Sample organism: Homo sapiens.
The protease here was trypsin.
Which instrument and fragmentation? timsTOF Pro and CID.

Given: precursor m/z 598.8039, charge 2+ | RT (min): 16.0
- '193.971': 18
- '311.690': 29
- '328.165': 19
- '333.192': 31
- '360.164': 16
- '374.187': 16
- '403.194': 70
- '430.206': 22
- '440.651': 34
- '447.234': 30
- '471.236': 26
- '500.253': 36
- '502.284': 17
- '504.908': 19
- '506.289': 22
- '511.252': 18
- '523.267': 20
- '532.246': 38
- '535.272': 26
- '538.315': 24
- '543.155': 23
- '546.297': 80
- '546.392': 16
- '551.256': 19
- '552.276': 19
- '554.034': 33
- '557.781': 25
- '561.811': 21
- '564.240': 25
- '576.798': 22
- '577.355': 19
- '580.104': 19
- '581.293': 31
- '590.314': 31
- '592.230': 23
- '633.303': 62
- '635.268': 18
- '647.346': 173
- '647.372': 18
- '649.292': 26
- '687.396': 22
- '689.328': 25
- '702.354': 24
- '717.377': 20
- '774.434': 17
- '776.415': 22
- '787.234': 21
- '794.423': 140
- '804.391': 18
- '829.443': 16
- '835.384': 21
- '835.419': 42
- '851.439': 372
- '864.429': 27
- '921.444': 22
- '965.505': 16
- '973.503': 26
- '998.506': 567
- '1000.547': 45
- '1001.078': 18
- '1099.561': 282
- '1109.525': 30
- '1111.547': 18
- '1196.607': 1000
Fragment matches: 328.165 [b3-H2O], 333.192 [y2], 403.194 [b4], 430.206 [y3-NH3], 447.234 [y3], 532.246 [b5-H2O], 546.297 [y4], 633.303 [b6-H2O], 647.346 [y5], 776.415 [y6-H2O], 794.423 [y6], 851.439 [y7], 864.429 [b8], 998.506 [y8], 1099.561 [y9], 1196.607 [p]
Candidate peptides:
1. PTFGFTVNWK [99%]
Mods: none
Elemental formula: C59H81N13O14
Intensity explained: 73%
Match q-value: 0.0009
From protein: Avidin (AVD, P02701)
Location: 86-95
Observed mass: 1195.593 Da
Peptide ends: one end was not made by the enzyme